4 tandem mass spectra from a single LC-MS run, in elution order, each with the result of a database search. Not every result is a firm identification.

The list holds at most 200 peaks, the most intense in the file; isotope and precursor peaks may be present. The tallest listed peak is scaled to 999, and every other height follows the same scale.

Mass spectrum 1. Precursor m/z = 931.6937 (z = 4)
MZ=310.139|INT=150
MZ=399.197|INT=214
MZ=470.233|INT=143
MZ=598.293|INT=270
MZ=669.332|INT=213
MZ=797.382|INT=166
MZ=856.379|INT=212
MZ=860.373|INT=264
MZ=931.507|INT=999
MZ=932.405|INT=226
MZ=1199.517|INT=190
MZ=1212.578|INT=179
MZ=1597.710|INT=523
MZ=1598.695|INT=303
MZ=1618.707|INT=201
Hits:
* AQAQAQAQAQSQAQTSIEALTPTEATNQSDTNEYK isolated at M+1: about even
Fragment ions:
1597.710  y14
598.293  b6
399.197  b4
669.332  b7
856.379  y7
1199.517  y10
1212.578  y22-NH3++
797.382  b8
470.233  b5

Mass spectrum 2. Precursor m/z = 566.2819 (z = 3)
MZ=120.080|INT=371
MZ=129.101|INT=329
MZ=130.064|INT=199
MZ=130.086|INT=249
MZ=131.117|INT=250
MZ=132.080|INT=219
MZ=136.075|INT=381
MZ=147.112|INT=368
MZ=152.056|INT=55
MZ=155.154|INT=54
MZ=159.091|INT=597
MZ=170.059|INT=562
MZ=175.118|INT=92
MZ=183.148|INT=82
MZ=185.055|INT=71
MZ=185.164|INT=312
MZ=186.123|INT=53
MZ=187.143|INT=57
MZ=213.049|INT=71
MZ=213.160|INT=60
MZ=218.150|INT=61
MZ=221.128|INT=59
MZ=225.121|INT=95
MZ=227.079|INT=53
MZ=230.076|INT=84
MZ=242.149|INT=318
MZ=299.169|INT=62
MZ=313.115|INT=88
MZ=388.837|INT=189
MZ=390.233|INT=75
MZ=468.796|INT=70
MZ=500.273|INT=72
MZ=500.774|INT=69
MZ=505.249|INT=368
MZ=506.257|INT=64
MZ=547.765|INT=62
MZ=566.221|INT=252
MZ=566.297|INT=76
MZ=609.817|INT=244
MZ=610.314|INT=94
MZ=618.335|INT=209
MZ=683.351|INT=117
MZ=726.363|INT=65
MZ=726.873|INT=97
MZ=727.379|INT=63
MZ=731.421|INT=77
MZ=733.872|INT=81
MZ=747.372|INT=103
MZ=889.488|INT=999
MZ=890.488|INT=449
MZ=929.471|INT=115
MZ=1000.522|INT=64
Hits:
* DNTFTEVLRDDVGSK isolated at M+1: highly likely
Fragment ions:
120.080  immonium F
147.112  y1
129.101  y1-H2O
130.086  y1-NH3
609.817  y11++
683.351  y12++
610.314  y11++ 13C
313.115  b3-H2O
230.076  b2
733.872  y13++
390.233  y4
213.049  b2-NH3

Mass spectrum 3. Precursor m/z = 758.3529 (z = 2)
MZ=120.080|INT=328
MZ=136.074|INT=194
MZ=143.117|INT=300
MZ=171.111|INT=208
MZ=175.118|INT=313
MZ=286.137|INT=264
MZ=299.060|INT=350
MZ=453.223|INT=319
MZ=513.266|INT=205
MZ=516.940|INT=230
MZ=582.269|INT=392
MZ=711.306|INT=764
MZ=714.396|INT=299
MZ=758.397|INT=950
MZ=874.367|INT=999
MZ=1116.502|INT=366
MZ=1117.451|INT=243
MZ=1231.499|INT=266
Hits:
* LGLDNQYEEFMR isolated at M+1: almost certain
Fragment ions:
874.367  y6
711.306  y5
582.269  y4
120.080  immonium F
453.223  y3
175.118  y1
143.117  a2
1231.499  y9
286.137  int(GLD)
171.111  b2
513.266  b5
136.074  immonium Y

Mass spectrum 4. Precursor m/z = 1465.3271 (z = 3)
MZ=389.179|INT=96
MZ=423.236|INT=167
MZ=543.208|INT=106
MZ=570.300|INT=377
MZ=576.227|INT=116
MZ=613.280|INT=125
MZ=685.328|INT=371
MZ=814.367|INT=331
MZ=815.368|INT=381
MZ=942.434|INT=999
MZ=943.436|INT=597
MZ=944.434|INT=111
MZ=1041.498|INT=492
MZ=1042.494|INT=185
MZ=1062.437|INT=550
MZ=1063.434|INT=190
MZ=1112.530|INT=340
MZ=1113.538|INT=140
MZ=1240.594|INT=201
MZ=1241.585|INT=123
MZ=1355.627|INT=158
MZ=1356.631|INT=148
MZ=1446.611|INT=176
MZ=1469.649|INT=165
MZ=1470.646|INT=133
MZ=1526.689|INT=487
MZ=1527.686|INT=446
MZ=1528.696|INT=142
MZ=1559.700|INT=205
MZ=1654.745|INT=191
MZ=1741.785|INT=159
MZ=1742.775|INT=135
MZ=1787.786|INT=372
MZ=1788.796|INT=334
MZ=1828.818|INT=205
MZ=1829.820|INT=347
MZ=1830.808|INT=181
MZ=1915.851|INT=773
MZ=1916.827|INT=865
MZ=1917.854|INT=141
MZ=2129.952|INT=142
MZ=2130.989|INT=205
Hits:
* NDPESFDKEPTADLDISANGFTISSSQGNDQAVQEDFFTR isolated at M+1: more likely than not
* NDPESFDKEPTADLDISAN[+0.9840]GFTISSSQGNDQAVQEDFFTR: less likely
Either deamidation, or the instrument picked a heavier isotope.
Fragment ions under the best match:
942.434  y7
1915.851  y17
943.436  y7 13C
1062.437  b9
1041.498  y8
1526.689  y13
1527.686  y13 13C
815.368  y6 13C
570.300  y4
1787.786  b16
685.328  y5
1829.820  y16 13C
1112.530  y9
1788.796  b16 13C
814.367  y6
2130.989  y39-H2O++
1559.700  b14
1828.818  y16
1240.594  y10
1654.745  y14
1063.434  b9 13C
1042.494  y8 13C
1446.611  b13
423.236  y3
1469.649  y12
1741.785  y15
1355.627  y11
1356.631  y11 13C
1528.696  y13 13C2
2129.952  y19
1113.538  y9 13C
1742.775  y15 13C
1470.646  y12 13C
613.280  int(PTADLD)
576.227  int(PESFD)
944.434  y7 13C2
543.208  b5

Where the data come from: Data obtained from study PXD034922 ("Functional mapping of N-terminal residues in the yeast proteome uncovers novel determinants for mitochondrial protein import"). The sample was obtained from Saccharomyces cerevisiae. The study tests whether N-terminal acetyltransferases NatA, NatB and NatC bind translating ribosomes that make specific sets of proteins, especially mitochondrial precursors for NatC. Protein A-tagged catalytic subunits (Ard1p, Nat3p, Mak3p) were immunoprecipitated by selective translating ribosome affinity purification, with an untagged strain as control. Co-purified proteins were identified by label-free LC-MS/MS in two independent experiments. Conditions of this sample: strain: BY4741; material: cells; genotype: ARD1-protein A tagged; treatment: bait Ard1p (NatA); extract: IgG affinity purification of translating ribosomes (sel-TRAP). The proteins were cleaved with trypsin. MS instrument: Q Exactive | fragmentation: HCD.